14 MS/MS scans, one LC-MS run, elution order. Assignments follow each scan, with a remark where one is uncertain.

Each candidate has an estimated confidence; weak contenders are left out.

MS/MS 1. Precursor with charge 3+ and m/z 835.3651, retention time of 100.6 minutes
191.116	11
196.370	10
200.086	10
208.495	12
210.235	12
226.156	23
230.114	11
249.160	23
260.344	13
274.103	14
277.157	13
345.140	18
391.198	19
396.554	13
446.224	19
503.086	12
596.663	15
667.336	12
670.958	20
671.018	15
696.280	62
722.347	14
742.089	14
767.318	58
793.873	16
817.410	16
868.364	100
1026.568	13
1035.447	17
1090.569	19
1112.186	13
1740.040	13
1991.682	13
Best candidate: YLNYHDTQTGDTNLTAGMSMDR - fairly high, 90%
Modifications: none
Calculated mass: 2503.0744 Da
Precursor error: -0.4 ppm
Precursor neutral mass: 2503.073 Da
Order not shown by the fragments: Y1-L2, Y4-Q8, T9-L14, G17-R22
Annotated peaks: 230.114 is TQ internal | 249.160 is a2 | 274.103 is TGD internal | 277.157 is b2 | 345.140 is DTQ internal | 391.198 is b3 | 696.280 is y6 | 767.318 is y7 | 868.364 is y8 | 1035.447 is b8

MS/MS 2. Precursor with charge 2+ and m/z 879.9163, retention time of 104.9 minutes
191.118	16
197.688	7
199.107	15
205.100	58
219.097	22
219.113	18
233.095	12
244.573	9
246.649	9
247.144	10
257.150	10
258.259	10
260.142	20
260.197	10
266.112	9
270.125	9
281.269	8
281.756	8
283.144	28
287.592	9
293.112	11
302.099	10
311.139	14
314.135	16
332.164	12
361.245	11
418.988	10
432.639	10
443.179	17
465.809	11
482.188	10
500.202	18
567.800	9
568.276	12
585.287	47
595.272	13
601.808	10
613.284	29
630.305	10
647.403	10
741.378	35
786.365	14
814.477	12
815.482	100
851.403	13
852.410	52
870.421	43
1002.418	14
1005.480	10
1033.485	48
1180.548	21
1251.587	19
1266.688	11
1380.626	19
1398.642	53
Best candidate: TMKPTDEGLKEYFAE - fairly high, 90%
Modifications: none
Calculated mass: 1757.8182 Da
Precursor error: -0.1 ppm
Precursor neutral mass: 1757.818 Da
Order not shown by the fragments: T1-M2, P4-L9, K10-F13, A14-E15
Annotated peaks: 205.100 is a2 | 219.097 is y2 | 233.095 is b2 | 786.365 is y6 | 1380.626 is y12-H2O | 1398.642 is y12

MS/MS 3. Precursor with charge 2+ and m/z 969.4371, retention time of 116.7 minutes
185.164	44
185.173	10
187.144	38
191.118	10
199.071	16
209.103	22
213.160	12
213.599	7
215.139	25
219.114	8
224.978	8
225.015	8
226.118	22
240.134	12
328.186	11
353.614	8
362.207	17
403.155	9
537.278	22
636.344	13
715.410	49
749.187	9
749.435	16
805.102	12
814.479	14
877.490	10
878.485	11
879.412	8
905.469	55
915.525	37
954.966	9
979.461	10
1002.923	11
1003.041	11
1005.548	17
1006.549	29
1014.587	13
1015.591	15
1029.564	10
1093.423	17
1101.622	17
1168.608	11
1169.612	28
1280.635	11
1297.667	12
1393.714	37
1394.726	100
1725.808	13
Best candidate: TIFAYESM[Oxidation]PEVM[Oxidation]QMTK - very low, 30%; or TIFAYESM[Oxidation]PEVMQM[Oxidation]TK - very low, 30%
The site of the modification is ambiguous.
Precursor neutral mass: 1936.860 Da
Annotated peaks (first sequence): 187.144 is a2 | 215.139 is b2 | 362.207 is b3 | 979.461 is y8
Likely co-fragmented peptide: LVDTDPQYQQLVQYAR (2+, m/z 968.99): 213.160 is b2 | 328.186 is b3 | 537.278 is y4 | 636.344 is y5 | 749.435 is y6 | 877.490 is y7 | 1005.548 is y8 | 1168.608 is y9 | 1393.714 is y11

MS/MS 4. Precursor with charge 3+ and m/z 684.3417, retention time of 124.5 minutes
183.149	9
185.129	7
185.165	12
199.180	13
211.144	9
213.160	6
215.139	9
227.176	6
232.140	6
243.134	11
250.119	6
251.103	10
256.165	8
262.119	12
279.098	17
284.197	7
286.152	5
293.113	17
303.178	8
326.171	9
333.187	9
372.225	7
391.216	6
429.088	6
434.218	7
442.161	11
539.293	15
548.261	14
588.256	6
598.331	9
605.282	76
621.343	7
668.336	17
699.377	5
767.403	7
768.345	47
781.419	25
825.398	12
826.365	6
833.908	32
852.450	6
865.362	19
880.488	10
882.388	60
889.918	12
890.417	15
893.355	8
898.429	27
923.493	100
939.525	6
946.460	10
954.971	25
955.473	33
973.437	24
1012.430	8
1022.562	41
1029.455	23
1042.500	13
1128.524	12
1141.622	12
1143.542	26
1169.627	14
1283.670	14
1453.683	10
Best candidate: AALEGRPIDVFNYGNMQR - high, 99%
Modifications: none
Calculated mass: 2050.0054 Da
Precursor error: -1.1 ppm
Precursor neutral mass: 2050.003 Da
Order not shown by the fragments: G5-R6, P7-D9, Q17-R18
Annotated peaks: 183.149 is PI-CO internal | 185.129 is AL internal | 211.144 is PI internal | 215.139 is LE-CO internal | 243.134 is LE internal | 256.165 is b3 | 262.119 is FN internal | 286.152 is y2-NH3 | 303.178 is y2 | 326.171 is PID internal | 434.218 is y3 | 548.261 is y4 | 588.256 is y5-NH3 | 598.331 is b6 | 605.282 is y5 | 768.345 is y6 | 825.398 is y14-NH3(2+) | 833.908 is y14(2+) | 865.362 is y7-NH3 | 882.388 is y7 | 889.918 is y15-NH3(2+) | 890.417 is y15-NH3(2+) iso1 | 898.429 is y15(2+) | 923.493 is b9 | 946.460 is y16-NH3(2+) | 954.971 is y16(2+) | 955.473 is y16(2+) iso1 | 1012.430 is y8-NH3 | 1022.562 is b10 | 1029.455 is y8 | 1128.524 is y9 | 1169.627 is b11 | 1283.670 is b12 | 1453.683 is y12

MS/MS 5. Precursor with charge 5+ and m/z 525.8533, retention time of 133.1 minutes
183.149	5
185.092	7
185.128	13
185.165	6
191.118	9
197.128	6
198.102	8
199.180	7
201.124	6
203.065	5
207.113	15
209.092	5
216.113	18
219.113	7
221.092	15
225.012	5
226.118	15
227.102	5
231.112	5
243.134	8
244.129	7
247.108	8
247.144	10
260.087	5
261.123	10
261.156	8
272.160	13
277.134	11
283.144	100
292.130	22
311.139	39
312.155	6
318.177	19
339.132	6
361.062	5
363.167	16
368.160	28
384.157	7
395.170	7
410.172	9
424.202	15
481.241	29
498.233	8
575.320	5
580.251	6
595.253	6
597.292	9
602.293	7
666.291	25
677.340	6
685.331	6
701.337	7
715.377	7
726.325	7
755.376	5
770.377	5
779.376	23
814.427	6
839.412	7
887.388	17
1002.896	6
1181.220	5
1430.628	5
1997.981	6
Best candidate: LAFDKIDGFAEHGHTVSDGFYGNK - fairly high, 90%
Modifications: none
Calculated mass: 2624.2296 Da
Precursor error: +0.2 ppm
Precursor neutral mass: 2624.230 Da
Order not shown by the fragments: L1-A2, F3-K5, I6-G13, H14-V16, S17-D18, G19-F20, N23-K24
Annotated peaks: 185.128 is b2 | 244.129 is y2-NH3 | 261.156 is y2 | 318.177 is y3 | 481.241 is y4 | 575.320 is b5 | 685.331 is y6 | 701.337 is b13(2+) | 887.388 is y8

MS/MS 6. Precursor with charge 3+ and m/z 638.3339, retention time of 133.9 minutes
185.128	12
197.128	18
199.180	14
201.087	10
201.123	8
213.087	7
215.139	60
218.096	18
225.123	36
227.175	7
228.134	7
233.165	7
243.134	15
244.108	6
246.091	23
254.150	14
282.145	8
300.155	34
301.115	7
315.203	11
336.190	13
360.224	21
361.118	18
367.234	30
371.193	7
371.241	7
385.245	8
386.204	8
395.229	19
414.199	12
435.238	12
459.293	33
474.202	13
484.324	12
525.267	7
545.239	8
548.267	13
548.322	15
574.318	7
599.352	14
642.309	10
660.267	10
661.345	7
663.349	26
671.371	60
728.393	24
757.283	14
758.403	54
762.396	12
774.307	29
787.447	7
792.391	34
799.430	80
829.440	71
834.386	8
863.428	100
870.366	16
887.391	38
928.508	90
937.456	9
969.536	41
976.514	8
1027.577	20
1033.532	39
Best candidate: IGDDGLIEAVATGGESIPAK - low, 55%
Precursor neutral mass: 1911.980 Da
Annotated peaks: 201.123 is y2-NH3 | 315.203 is y3 | 371.193 is y8-NH3(2+) | 663.349 is y14-NH3(2+) | 728.393 is y15(2+) | 758.403 is y8 | 863.428 is y18-NH3(2+)

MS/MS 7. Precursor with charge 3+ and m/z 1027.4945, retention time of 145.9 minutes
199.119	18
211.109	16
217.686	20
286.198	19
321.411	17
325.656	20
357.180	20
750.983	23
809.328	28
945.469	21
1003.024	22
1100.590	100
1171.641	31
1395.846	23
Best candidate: EVIAFPMNQSAQDLM[Oxidation]M[Oxidation]AAPSEVTAQQLK - very low, 20%; or EVIAFPM[Oxidation]NQSAQDLM[Oxidation]MAAPSEVTAQQLK - very low, 20%; or EVIAFPM[Oxidation]NQSAQDLMM[Oxidation]AAPSEVTAQQLK - very low, 20%
The site of the modification is ambiguous.
Precursor neutral mass: 3079.462 Da
Annotated peaks (first sequence): 211.109 is b2-H2O | 357.180 is QDL internal | 1100.590 is y10 | 1171.641 is y11

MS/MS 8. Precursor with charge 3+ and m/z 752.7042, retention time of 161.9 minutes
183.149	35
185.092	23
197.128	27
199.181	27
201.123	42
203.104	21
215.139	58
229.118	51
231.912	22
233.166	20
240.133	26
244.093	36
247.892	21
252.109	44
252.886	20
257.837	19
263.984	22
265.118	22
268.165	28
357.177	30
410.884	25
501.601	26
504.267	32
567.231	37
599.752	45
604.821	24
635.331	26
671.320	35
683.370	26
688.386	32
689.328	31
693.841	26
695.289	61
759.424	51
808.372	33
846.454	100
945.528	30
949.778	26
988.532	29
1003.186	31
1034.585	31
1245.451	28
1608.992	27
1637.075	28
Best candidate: NHWEQIDQM[Oxidation]LVSAALLDEK - high, 99%
Modifications: oxidation on M9
Calculated mass: 2255.0892 Da
Precursor error: +0.7 ppm
Precursor neutral mass: 2255.091 Da
Order not shown by the fragments: N1-H2, W3-E4, D7-M9, A14-L15, L16-K19
Annotated peaks: 252.109 is b2 | 357.177 is QID internal | 504.267 is y4 | 567.231 is b4 | 599.752 is b9(2+) | 688.386 is y6 | 695.289 is b5 | 759.424 is y7 | 808.372 is b6 | 846.454 is y8 | 945.528 is y9

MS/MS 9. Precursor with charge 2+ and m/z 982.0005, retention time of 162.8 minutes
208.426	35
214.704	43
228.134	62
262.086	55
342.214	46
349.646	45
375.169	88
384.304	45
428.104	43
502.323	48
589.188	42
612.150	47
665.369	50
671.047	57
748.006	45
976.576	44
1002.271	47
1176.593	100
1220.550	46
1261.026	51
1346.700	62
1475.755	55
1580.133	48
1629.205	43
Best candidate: INM[Oxidation]LEAVSELDETLLEK - fairly high, 90%
Modifications: oxidation on M3
Calculated mass: 1961.9867 Da
Precursor error: -0.1 ppm
Precursor neutral mass: 1961.986 Da
Order not shown by the fragments: I1-N2, A6-V7, S8-T13, L14-K17
Annotated peaks: 228.134 is b2 | 375.169 is b3 | 502.323 is y4 | 1176.593 is y10 | 1346.700 is y12 | 1475.755 is y13

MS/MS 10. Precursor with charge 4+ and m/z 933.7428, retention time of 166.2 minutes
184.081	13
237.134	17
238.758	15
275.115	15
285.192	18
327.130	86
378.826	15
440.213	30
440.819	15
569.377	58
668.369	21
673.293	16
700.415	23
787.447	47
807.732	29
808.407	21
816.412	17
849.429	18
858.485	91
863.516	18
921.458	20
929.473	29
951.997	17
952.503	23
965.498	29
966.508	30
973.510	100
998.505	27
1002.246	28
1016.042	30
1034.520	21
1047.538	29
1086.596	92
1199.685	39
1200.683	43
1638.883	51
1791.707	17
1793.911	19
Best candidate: TRPELAM[Oxidation]VDSDKGITNLHVPNDIIIDASMPVVVR - fairly high, 90%
Modifications: oxidation on M7
Calculated mass: 3730.9386 Da
Precursor error: +0.9 ppm
Precursor neutral mass: 3730.942 Da
Order not shown by the fragments: T1-A6, M7-L17, H18-V19, P20-I23, P30-R34
Annotated peaks: 237.134 is HV internal | 285.192 is y5(2+) | 327.130 is PND internal | 440.213 is PNDI internal | 569.377 is y5 | 668.369 is b6 | 700.415 is y6 | 787.447 is y7 | 858.485 is y8 | 929.473 is b17(2+) | 965.498 is b9-CH4SO | 966.508 is b9-CH4SO iso1 | 973.510 is y9 | 1047.538 is b19(2+) | 1086.596 is y10 | 1199.685 is y11 | 1200.683 is y11 iso1 | 1638.883 is y15

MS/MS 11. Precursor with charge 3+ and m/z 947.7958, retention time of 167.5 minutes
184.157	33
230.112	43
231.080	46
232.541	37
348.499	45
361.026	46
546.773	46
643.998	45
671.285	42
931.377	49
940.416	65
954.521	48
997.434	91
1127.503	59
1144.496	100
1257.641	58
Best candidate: AHAGTVIM[Oxidation]TIFVNPTQFGPNEDFYR - low, 60%
Precursor neutral mass: 2840.366 Da
Annotated peaks: 230.112 is AGT internal | 940.416 is y7 | 997.434 is y8 | 1144.496 is y9 | 1257.641 is b12

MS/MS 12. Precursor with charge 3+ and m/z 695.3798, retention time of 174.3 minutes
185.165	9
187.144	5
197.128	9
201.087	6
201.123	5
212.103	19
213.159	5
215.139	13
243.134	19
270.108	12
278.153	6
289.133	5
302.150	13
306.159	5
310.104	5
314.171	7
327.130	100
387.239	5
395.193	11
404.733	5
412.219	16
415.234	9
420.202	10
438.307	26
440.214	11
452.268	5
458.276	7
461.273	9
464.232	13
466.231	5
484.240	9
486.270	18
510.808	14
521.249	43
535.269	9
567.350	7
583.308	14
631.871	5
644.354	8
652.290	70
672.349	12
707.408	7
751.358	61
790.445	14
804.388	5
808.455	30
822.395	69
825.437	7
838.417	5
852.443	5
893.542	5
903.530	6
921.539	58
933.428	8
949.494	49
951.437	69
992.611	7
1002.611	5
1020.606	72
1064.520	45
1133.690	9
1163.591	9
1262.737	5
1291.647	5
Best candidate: KPVLPGDTLVIEAVMTNMR - high, 99%
Modifications: none
Calculated mass: 2083.1170 Da
Precursor error: +0.3 ppm
Precursor neutral mass: 2083.118 Da
Order not shown by the fragments: K1-L4, P5-D7, M18-R19
Annotated peaks: 185.165 is VL-CO internal | 187.144 is TL-CO internal | 197.128 is PV internal | 201.087 is EA internal | 213.159 is VL internal | 215.139 is TL internal | 243.134 is IE internal | 270.108 is PGD internal | 289.133 is y2-NH3 | 306.159 is y2 | 314.171 is IEA internal | 404.733 is b8(2+) | 420.202 is y3 | 438.307 is b4 | 452.268 is b9-H2O(2+) | 461.273 is b9(2+) | 484.240 is PGDTL internal | 510.808 is b10(2+) | 521.249 is y4 | 567.350 is b11(2+) | 583.308 is PGDTLV internal | 631.871 is b12(2+) | 652.290 is y5 | 707.408 is b7 | 751.358 is y6 | 790.445 is b8-H2O | 804.388 is y7-H2O | 808.455 is b8 | 822.395 is y7 | 893.542 is a9 | 903.530 is b9-H2O | 921.539 is b9 | 933.428 is y8-H2O | 951.437 is y8 | 992.611 is a10 | 1020.606 is b10 | 1064.520 is y9 | 1133.690 is b11 | 1163.591 is y10 | 1262.737 is b12

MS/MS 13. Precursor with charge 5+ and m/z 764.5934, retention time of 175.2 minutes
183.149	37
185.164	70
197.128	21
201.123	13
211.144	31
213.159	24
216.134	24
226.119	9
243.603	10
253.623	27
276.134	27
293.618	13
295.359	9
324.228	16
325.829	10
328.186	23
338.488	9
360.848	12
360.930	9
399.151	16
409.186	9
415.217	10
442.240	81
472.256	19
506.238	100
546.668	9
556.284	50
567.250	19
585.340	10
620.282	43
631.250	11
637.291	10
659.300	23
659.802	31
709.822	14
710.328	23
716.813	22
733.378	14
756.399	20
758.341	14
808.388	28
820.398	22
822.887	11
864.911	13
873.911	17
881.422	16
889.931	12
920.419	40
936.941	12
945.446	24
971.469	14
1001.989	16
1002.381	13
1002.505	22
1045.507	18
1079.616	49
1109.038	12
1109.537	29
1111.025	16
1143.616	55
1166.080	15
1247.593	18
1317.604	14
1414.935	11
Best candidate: VIDPGEDLHRDPWNTPVFQIMSKPIISINPSM[Oxidation]R - fairly high, 90%
Modifications: oxidation on M32
Calculated mass: 3817.9284 Da
Precursor error: +0.6 ppm
Precursor neutral mass: 3817.931 Da
Order not shown by the fragments: V1-I2, P4-D11, P12-N14, T15-V17, F18-Q19, I20-K23, P24-I26, S27-I28, S31-R33
Annotated peaks: 185.164 is a2 | 213.159 is b2 | 253.623 is y4(2+) | 324.228 is PII internal | 328.186 is b3 | 399.151 is DPGE internal | 409.186 is y3 | 442.240 is y4-CH4SO | 472.256 is PVFQ internal | 506.238 is y4 | 556.284 is y5-CH4SO | 585.340 is PVFQI internal | 620.282 is y5 | 756.399 is y7-CH4SO | 820.398 is y7 | 822.887 is b14(2+) | 971.469 is b17(2+) | 1079.616 is y10-CH4SO | 1109.038 is b19(2+) | 1109.537 is b19(2+) iso1 | 1143.616 is y10 | 1247.593 is b11

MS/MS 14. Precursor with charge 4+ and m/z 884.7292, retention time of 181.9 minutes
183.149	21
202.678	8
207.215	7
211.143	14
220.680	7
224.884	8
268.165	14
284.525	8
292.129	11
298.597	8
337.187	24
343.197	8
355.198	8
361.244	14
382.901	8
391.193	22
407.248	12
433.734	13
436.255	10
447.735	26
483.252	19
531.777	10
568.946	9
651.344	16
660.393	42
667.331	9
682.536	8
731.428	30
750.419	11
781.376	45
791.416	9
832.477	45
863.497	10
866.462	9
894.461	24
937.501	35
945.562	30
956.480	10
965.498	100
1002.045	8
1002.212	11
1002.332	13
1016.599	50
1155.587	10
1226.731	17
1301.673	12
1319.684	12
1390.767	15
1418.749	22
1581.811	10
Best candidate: RHIMENIAPLGSVYQAGTLSGNPLALTAGLETLK - fairly high, 90%
Modifications: none
Calculated mass: 3534.8868 Da
Precursor error: +0.2 ppm
Precursor neutral mass: 3534.888 Da
Order not shown by the fragments: R1-I3, M4-E5, L10-S12, Q15-N22, P23-L24, G29-E31, T32-K34
Annotated peaks: 183.149 is PL-CO internal | 211.143 is PL internal | 268.165 is PLG internal | 292.129 is YQ internal | 343.197 is AGTL internal | 355.198 is PLGS internal | 361.244 is y3 | 391.193 is b6(2+) | 407.248 is b3 | 447.735 is b7(2+) | 483.252 is b8(2+) | 531.777 is b9(2+) | 651.344 is b12-H2O(2+) | 660.393 is y6 | 667.331 is b5 | 731.428 is y7 | 781.376 is b6 | 791.416 is b14(2+) | 832.477 is y8 | 866.462 is a7 | 894.461 is b7 | 937.501 is a8 | 945.562 is y9 | 965.498 is b8 | 1016.599 is y10 | 1155.587 is b22(2+) | 1226.731 is y12 | 1301.673 is b12-H2O | 1319.684 is b12 | 1390.767 is a13 | 1418.749 is b13 | 1581.811 is b14

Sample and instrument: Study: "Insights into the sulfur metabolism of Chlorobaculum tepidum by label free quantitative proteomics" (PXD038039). The analysed material came from Chlorobaculum tepidum TLS. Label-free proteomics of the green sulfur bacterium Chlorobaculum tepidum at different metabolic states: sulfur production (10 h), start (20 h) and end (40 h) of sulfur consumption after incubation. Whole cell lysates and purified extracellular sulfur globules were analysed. Digestion of the proteins employed trypsin. The technique used to fragment the peptides was HCD.